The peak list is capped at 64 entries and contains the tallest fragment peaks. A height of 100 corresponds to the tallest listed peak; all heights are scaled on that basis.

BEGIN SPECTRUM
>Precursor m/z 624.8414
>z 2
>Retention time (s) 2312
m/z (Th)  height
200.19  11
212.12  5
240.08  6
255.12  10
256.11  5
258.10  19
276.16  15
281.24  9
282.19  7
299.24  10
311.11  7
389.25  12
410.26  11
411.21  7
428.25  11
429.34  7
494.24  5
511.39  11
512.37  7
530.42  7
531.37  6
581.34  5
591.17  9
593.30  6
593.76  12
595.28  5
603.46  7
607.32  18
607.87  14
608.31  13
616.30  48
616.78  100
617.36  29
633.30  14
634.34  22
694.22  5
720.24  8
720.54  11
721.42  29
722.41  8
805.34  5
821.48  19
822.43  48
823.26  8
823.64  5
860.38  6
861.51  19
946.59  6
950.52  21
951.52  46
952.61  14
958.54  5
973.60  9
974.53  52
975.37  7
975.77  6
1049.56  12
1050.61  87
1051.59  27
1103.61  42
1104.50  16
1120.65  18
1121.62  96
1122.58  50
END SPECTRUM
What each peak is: 200.19: b2; 258.10: y2-H2O; 276.16: y2; 281.24: b3-H2O; 299.24: b3; 389.25: y3; 410.26: b4-H2O; 428.25: b4; 511.39: b5-H2O; 616.78: p-NH3²⁺; 633.30: y5; 720.54: y6; 821.48: y7; 860.38: b8; 950.52: y8; 973.60: b9; 1049.56: y9; 1103.61: y10-NH3; 1104.50: y10-NH3+i; 1120.65: y10
Best candidate: KAVETSPFIEK
Estimated probability: 0.99
Modifications: none | Theoretical neutral mass: 1247.6762 Da | Precursor mass error: -6.3 ppm | Intensity explained: 32% | Bond coverage: 8 of 10 | Observed mass: 1247.668 Da | Stretches of unproven order: P7-F8, E10-K11

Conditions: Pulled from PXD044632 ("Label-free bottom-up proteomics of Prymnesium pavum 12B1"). This sample is of Prymnesium parvum origin. Experimental condition: strain: 12B1; material: lyophilized cell pellet; extract: tryptic peptides (urea/SDS lysate). Enzymatic digestion was performed using trypsin. Acquisition: CID on Orbitrap Fusion. Fragment m/z values are accurate only to about 0.5.